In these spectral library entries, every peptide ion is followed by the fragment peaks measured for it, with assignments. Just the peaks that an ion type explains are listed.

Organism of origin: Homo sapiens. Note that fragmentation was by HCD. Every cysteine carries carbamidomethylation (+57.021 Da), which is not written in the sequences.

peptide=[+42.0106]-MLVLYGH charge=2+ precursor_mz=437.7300
110.072 42 Imm-H
136.076 10 Imm-Y
146.064 12 a1
156.078 100 y1
174.059 9 b1
185.166 54 int(LV-CO)
195.089 24 y2-H2O
213.099 100 y2
213.161 17 int(LV)
259.147 1 a2
287.144 44 b2
334.181 2 int(LYG)
358.153 4 y3-H2O
376.163 48 y3
386.211 2 b3
471.240 3 y4-H2O
489.249 55 y4
588.316 18 y5
Probability: 0.99